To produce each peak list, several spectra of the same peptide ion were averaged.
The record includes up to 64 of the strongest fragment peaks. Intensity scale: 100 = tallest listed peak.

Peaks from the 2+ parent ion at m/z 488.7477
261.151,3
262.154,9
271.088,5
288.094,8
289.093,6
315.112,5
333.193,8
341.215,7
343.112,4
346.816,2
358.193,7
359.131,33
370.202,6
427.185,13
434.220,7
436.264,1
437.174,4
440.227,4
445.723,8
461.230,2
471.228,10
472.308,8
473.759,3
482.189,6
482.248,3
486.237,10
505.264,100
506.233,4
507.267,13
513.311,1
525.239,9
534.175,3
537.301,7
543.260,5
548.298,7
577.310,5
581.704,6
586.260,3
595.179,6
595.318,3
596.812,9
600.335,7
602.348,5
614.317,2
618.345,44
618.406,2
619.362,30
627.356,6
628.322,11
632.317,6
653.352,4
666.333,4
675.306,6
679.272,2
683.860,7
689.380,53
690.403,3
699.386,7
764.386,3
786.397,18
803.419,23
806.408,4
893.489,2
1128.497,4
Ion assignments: {"y5+": 505.26, "y7+": 689.38, "y6+": 618.35, "b3+": 359.13, "y8+": 803.42, "y8-NH3+": 786.40, "b5-H2O+": 525.24, "b2+": 288.09, "y4+": 434.22, "y6-H2O+": 600.34, "int. NALA": 370.20, "b5+": 543.26}
Peptide call: (ac)-MNALAATSR
ID confidence: near certain
Next best: none close
PTMs: acetylation on the N-terminus
Calculated monoisotopic mass: 975.4808 Da
Bond coverage: 5 of 8
Protein match: Glutamate dehydrogenase (GDH1, Q43260)
Order taken from the database: A6-R9

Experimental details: The sample was sourced from Zea mays. These are CID spectra.